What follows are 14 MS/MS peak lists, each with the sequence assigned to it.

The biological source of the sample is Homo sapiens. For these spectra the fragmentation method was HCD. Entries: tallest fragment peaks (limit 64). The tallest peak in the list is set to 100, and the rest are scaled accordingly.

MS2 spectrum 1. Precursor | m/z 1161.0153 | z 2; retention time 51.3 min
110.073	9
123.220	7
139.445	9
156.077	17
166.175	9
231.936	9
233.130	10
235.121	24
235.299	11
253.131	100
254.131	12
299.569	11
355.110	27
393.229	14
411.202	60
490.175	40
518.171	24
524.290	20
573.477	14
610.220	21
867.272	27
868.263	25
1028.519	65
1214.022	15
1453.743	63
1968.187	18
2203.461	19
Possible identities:
1. C[+57.0215]NPYMDSPQSIGFQATISAPH, probability 0.90
Fragment matches: 110.073: imm H, 156.077: y1, 235.121: y2-H2O, 253.131: y2, 355.110: b3-NH3, 411.202: y4, 518.171: b4-NH3, 524.290: y5, 1028.519: y10, 1453.743: y14

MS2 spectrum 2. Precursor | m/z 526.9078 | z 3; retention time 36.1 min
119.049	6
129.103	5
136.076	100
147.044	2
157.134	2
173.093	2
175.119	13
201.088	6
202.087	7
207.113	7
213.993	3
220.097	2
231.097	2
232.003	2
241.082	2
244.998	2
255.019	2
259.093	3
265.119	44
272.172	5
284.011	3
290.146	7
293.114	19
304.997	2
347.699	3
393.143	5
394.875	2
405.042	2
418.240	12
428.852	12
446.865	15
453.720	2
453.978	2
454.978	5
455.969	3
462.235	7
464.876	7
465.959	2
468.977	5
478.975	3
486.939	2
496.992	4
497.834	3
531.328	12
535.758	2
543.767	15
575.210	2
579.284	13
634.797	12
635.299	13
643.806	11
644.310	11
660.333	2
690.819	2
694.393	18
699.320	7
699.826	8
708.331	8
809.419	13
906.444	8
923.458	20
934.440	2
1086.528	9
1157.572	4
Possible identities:
1. YEEAYNDYLKDR, probability 0.99
Fragment matches: 136.076: imm Y, 173.093: internal EA-CO, 175.119: y1, 201.088: internal EA, 231.097: internal EE-CO, 241.082: internal EE-H2O, 259.093: internal EE, 265.119: a2, 290.146: y2, 293.114: b2, 347.699: y5^2, 393.143: internal YND, 418.240: y3, 453.720: y7-NH3^2, 462.235: y7^2, 531.328: y4, 543.767: y8^2, 579.284: y9^2, 634.797: y10-H2O^2, 635.299: y10-NH3^2, 643.806: y10^2, 644.310: y10^2 M+1, 694.393: y5, 699.320: y11-H2O^2, 699.826: y11-H2O^2 M+1, 708.331: y11^2, 809.419: y6, 906.444: y7-NH3, 923.458: y7, 1086.528: y8, 1157.572: y9

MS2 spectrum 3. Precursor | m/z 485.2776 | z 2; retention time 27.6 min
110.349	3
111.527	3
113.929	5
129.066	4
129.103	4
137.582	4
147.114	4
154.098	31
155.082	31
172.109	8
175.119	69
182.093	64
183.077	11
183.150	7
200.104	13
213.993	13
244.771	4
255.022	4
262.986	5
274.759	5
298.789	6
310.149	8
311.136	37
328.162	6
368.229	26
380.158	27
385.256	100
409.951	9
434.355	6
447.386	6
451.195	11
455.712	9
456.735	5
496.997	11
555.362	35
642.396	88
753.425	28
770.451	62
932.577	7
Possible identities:
1. QAQSAVPLR, probability 0.99
Fragment matches: 172.109: a2, 175.119: y1, 182.093: b2-H2O, 183.077: b2-NH3, 200.104: b2, 310.149: b3-H2O, 311.136: b3-NH3, 328.162: b3, 368.229: y3-NH3, 385.256: y3, 555.362: y5, 642.396: y6, 753.425: y7-NH3, 770.451: y7

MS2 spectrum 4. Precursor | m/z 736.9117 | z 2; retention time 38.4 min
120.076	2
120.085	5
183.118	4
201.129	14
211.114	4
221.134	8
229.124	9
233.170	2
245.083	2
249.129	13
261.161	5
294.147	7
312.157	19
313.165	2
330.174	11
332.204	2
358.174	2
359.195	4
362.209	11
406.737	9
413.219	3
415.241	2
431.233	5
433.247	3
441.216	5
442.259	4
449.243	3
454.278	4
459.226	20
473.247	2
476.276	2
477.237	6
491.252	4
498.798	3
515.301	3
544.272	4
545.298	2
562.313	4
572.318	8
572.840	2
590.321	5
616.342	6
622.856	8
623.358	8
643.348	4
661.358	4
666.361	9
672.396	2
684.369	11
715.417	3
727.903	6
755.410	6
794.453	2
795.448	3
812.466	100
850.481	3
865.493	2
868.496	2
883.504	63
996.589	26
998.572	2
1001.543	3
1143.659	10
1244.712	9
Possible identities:
1. EVTFLAPVTRPDK, probability 0.99
Fragment matches: 261.161: internal FL, 312.157: b3-H2O, 359.195: y3, 362.209: internal TFL, 406.737: y7^2, 433.247: y8-H2O^2, 442.259: y8^2, 449.243: a4, 454.278: internal PVTR, 459.226: b4-H2O, 477.237: b4, 498.798: y9^2, 515.301: y4, 590.321: b5, 616.342: y5, 622.856: y11^2, 623.358: y11^2 M+1, 643.348: b6-H2O, 661.358: b6, 666.361: internal PVTRPD, 672.396: y12^2, 715.417: y6, 727.903: precursor-H2O^2, 794.453: y7-H2O, 795.448: y7-NH3, 812.466: y7, 865.493: y8-H2O, 883.504: y8, 996.589: y9, 1143.659: y10, 1244.712: y11

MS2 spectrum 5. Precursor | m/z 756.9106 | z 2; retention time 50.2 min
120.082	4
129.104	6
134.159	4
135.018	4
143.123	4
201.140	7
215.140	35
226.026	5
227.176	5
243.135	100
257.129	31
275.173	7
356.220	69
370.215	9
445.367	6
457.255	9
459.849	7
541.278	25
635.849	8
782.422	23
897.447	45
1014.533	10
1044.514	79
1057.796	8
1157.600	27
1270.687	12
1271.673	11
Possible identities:
1. LELLFDQLHEGAK, probability 0.99
Fragment matches: 120.082: imm F, 129.104: y1-H2O, 215.140: a2, 227.176: internal LL, 243.135: b2, 275.173: y3, 356.220: b3, 541.278: y5, 635.849: y11^2, 782.422: y7, 897.447: y8, 1044.514: y9, 1157.600: y10, 1270.687: y11

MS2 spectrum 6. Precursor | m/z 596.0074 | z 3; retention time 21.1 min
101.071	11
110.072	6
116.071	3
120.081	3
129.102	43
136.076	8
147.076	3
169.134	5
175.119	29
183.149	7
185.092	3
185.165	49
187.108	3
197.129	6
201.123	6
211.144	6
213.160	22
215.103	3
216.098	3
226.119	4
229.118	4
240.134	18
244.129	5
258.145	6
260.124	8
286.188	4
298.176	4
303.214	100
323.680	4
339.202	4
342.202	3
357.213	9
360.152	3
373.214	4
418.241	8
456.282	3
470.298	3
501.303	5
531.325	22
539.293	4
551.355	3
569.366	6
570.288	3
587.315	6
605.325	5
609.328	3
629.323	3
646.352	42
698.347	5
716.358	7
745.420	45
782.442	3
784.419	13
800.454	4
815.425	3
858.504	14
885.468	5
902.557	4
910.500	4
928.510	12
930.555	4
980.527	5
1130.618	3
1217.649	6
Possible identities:
1. IVEKVSGSQIVDIDKR, probability 0.99
Fragment matches: 101.071: imm Q, 175.119: y1, 185.165: a2, 187.108: internal VS, 201.123: internal VE-CO, 213.160: b2, 215.103: internal VD, 216.098: internal SQ, 229.118: internal VE, 240.134: internal EK-H2O, 244.129: internal DK, 258.145: internal EK, 286.188: y2-NH3, 303.214: y2, 323.680: y5^2, 342.202: b3, 357.213: b7^2, 360.152: internal SGSQ, 373.214: y6^2, 418.241: y3, 456.282: internal VEKV, 470.298: b4, 531.325: y4, 551.355: b5-H2O, 569.366: b5, 609.328: y11^2, 629.323: y5-NH3, 646.352: y5, 745.420: y6, 782.442: b8-H2O, 800.454: b8, 858.504: y7, 910.500: b9-H2O, 928.510: b9, 1130.618: y10, 1217.649: y11

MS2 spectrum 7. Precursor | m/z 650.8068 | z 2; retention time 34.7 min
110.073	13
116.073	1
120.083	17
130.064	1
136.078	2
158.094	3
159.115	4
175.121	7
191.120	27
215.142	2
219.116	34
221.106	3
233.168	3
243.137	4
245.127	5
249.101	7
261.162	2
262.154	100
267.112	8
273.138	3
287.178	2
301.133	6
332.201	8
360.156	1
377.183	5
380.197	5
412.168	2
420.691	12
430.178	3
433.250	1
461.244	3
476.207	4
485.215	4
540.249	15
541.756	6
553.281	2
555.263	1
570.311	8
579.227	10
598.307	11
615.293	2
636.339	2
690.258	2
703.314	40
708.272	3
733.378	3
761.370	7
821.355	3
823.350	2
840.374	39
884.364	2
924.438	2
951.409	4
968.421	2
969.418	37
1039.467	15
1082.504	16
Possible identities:
1. AFIEHYYDSR, probability 0.99
Fragment matches: 110.073: imm H, 120.083: imm F, 136.078: imm Y, 158.094: y1-NH3, 175.121: y1, 191.120: a2, 215.142: internal IE-CO, 219.116: b2, 233.168: internal FI-CO, 243.137: internal IE, 245.127: y2-NH3, 249.101: internal EH-H2O, 261.162: internal FI, 262.154: y2, 267.112: internal EH, 273.138: internal HY-CO, 301.133: internal HY, 332.201: b3, 360.156: y3-NH3, 377.183: y3, 380.197: internal IEH, 412.168: internal EHY-H2O, 420.691: y6^2, 430.178: internal EHY, 433.250: a4, 461.244: b4, 476.207: y7-H2O^2, 485.215: y7^2, 540.249: y4, 541.756: y8^2, 570.311: a5, 579.227: internal HYYD, 598.307: b5, 615.293: y9^2, 703.314: y5, 733.378: a6, 761.370: b6, 823.350: y6-NH3, 840.374: y6, 924.438: b7, 951.409: y7-H2O, 969.418: y7, 1039.467: b8, 1082.504: y8

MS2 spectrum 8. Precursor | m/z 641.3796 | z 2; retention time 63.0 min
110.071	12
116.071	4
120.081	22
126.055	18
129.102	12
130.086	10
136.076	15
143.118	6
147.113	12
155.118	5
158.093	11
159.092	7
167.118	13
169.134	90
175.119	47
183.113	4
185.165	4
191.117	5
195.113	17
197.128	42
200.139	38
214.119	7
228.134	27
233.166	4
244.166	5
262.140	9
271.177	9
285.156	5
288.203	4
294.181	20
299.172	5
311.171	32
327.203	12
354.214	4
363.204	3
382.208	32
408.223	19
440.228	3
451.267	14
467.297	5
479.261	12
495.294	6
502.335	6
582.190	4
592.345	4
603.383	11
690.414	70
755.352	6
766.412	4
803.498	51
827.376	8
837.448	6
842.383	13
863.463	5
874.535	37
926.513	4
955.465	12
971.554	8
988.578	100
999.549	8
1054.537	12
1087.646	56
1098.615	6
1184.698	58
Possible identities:
1. PPVNAISTTLLR, probability 0.99
Fragment matches: 158.093: y1-NH3, 167.118: a2, 169.134: internal PV-CO, 175.119: y1, 195.113: b2, 197.128: internal PV, 214.119: internal VN, 271.177: y2-NH3, 285.156: internal VNA, 288.203: y2, 294.181: b3, 299.172: internal NAI, 311.171: internal PVN, 382.208: internal PVNA, 408.223: b4, 451.267: a5, 479.261: b5, 495.294: internal PVNAI, 502.335: y4, 592.345: b6, 603.383: y5, 690.414: y6, 803.498: y7, 863.463: b9-H2O, 874.535: y8, 971.554: y9-NH3, 988.578: y9, 1087.646: y10, 1184.698: y11

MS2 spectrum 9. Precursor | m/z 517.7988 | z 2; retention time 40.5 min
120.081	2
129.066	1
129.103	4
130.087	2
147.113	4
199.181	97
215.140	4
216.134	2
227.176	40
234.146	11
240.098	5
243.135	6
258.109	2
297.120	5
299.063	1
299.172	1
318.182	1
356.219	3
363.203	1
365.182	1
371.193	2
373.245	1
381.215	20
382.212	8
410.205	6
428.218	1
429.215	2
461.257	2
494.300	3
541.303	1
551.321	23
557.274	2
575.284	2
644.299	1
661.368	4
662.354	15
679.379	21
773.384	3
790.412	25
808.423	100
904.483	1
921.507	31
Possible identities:
1. ILEQGLFSK, probability 0.99
Fragment matches: 120.081: imm F, 129.103: y1-H2O, 130.087: y1-NH3, 147.113: y1, 199.181: a2, 215.140: internal LE-CO, 216.134: y2-H2O, 227.176: b2, 234.146: y2, 240.098: internal EQ-H2O, 243.135: internal LE, 258.109: internal EQ, 299.172: internal QGL, 318.182: internal GLF, 356.219: b3, 363.203: y3-H2O, 371.193: internal LEQ, 381.215: y3, 428.218: internal LEQG, 461.257: y8^2, 494.300: y4, 541.303: b5, 551.321: y5, 661.368: y6-H2O, 662.354: y6-NH3, 679.379: y6, 790.412: y7-H2O, 808.423: y7, 904.483: y8-NH3, 921.507: y8

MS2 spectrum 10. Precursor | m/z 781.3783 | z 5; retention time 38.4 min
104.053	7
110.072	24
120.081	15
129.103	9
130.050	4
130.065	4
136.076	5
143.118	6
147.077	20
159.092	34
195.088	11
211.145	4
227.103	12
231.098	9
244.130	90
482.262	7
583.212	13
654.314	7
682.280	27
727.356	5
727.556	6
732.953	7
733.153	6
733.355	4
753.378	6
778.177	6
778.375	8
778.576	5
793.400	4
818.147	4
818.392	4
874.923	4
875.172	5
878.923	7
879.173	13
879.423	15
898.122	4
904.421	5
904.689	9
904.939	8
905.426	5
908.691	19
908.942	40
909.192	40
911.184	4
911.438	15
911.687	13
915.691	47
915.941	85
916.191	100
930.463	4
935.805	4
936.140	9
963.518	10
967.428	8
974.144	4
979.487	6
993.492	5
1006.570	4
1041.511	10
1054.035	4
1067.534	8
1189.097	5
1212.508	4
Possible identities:
1. HGTDDGVVWMNWKGSWYSMRKMSMKIRPFFPQ, probability 0.90
Fragment matches: 104.053: imm M, 110.072: imm H, 120.081: imm F, 130.050: y1-NH3, 136.076: imm Y, 147.077: y1, 159.092: imm W, 195.088: b2, 227.103: y2-NH3, 244.130: y2, 583.212: b6, 682.280: b7, 935.805: y22^3, 936.140: y22^3 M+1, 967.428: b9, 979.487: y23^3, 1041.511: y24^3, 1189.097: y19^2, 1212.508: b11

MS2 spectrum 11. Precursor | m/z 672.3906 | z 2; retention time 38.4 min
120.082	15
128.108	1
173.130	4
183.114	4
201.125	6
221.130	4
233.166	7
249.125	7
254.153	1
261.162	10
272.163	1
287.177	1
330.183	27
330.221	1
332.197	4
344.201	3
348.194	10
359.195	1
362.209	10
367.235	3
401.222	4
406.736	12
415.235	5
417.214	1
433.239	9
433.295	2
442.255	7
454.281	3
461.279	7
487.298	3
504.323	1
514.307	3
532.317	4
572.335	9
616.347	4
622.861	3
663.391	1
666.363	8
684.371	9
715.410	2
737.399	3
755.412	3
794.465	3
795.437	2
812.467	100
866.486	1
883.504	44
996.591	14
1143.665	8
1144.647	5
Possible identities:
1. VTFLAPVTRPDK, probability 0.99
Fragment matches: 120.082: imm F, 173.130: a2, 183.114: b2-H2O, 201.125: b2, 221.130: internal TF-CO, 233.166: internal FL-CO, 249.125: internal TF, 261.162: internal FL, 330.183: b3-H2O, 332.197: internal FLA, 344.201: internal TFL-H2O, 348.194: b3, 359.195: y3, 362.209: internal TFL, 406.736: y7^2, 442.255: y8^2, 454.281: internal PVTR, 461.279: b4, 504.323: a5, 514.307: b5-H2O, 532.317: b5, 572.335: y10^2, 616.347: y5, 622.861: y11^2, 663.391: precursor-H2O^2, 666.363: internal PVTRPD, 715.410: y6, 794.465: y7-H2O, 795.437: y7-NH3, 812.467: y7, 866.486: y8-NH3, 883.504: y8, 996.591: y9, 1143.665: y10

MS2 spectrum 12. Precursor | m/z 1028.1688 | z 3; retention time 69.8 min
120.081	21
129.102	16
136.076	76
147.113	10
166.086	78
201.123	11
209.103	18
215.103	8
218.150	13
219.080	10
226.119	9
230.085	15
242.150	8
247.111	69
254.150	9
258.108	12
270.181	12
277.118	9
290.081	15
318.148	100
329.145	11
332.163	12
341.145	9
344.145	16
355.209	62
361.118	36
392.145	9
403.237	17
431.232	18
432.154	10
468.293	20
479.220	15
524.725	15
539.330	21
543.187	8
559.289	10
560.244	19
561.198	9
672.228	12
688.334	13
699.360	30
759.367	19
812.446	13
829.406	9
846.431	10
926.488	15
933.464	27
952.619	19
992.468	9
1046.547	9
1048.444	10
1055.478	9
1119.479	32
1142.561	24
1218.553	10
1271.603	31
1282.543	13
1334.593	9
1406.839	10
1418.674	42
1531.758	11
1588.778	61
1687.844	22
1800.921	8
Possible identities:
1. VM[+15.9949]ALQEAC[+57.0215]EAYLVGLFEDTNLC[+57.0215]AIHAK, probability 0.99
Fragment matches: 120.081: imm F, 129.102: y1-H2O, 136.076: imm Y, 147.113: y1, 201.123: y2-NH3, 209.103: internal HA, 218.150: y2, 219.080: internal M[+15.9949]A, 242.150: internal LQ, 247.111: b2, 254.150: b3-CH4SO, 258.108: internal QE, 270.181: internal LVG, 277.118: internal FE, 290.081: internal C[+57.0215]E, 318.148: b3, 329.145: internal QEA, 332.163: internal M[+15.9949]AL, 355.209: y3, 361.118: internal EAC[+57.0215], 392.145: internal FED, 403.237: a4, 431.232: b4, 432.154: internal AC[+57.0215]EA, 468.293: y4, 539.330: y5, 559.289: b5, 688.334: b6, 699.360: y6, 759.367: b7, 812.446: y7, 926.488: y8, 1048.444: b9, 1055.478: b10-CH4SO, 1119.479: b10, 1142.561: y10, 1218.553: b11-CH4SO, 1271.603: y11, 1282.543: b11, 1418.674: y12, 1531.758: y13, 1588.778: y14, 1687.844: y15, 1800.921: y16

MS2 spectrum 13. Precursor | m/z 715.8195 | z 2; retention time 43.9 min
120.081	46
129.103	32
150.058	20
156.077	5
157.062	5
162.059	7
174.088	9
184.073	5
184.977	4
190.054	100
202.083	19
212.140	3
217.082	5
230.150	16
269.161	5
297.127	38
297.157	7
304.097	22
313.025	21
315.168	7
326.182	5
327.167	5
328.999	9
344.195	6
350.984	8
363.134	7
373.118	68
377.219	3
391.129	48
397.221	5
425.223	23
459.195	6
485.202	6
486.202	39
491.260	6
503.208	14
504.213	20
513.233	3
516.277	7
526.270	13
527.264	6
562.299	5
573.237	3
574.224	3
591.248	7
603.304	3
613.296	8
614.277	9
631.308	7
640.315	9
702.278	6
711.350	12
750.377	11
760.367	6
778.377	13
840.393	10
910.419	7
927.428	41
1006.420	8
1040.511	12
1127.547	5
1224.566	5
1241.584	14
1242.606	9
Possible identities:
1. [+42.0106]-M[+15.9949]NSLSEANTKFM, probability 0.99
Fragment matches: 120.081: imm F, 150.058: y1, 162.059: a1, 174.088: internal NS-CO, 184.073: internal NS-H2O, 190.054: b1, 202.083: internal NS, 212.140: internal TK-H2O, 217.082: internal SE, 230.150: internal TK, 297.127: y2, 297.157: internal NSL-H2O, 304.097: b2, 315.168: internal NSL, 326.182: internal NTK-H2O, 344.195: internal NTK, 363.134: a3, 373.118: b3-H2O, 377.219: internal TKF, 391.129: b3, 425.223: y3, 486.202: b4-H2O, 491.260: internal NTKF, 504.213: b4, 526.270: y4, 573.237: b5-H2O, 574.224: b5-NH3, 591.248: b5, 640.315: y5, 702.278: b6-H2O, 711.350: y6, 840.393: y7, 927.428: y8, 1006.420: b9, 1040.511: y9, 1127.547: y10, 1224.566: y11-NH3, 1241.584: y11

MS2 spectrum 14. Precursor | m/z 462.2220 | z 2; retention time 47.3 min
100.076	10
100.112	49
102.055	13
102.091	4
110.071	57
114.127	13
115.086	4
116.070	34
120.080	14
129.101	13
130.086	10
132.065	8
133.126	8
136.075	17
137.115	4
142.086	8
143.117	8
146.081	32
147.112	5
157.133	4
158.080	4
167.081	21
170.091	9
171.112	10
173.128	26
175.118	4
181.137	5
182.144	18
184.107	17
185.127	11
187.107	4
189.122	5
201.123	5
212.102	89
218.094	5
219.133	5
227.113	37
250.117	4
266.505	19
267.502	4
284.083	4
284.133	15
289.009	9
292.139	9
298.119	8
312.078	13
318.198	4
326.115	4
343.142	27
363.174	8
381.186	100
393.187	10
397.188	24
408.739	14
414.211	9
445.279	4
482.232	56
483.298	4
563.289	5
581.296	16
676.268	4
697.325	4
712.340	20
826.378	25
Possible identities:
1. PNMVTPGHA, probability 0.99
Fragment matches: 110.071: imm H, 173.128: internal VT-CO, 184.107: a2, 201.123: internal VT, 212.102: b2, 227.113: y2, 284.133: y3, 292.139: internal PGH, 326.115: b3-NH3, 343.142: b3, 363.174: y4-H2O, 381.186: y4, 393.187: internal TPGH, 482.232: y5, 563.289: y6-H2O, 581.296: y6, 697.325: b7, 712.340: y7, 826.378: y8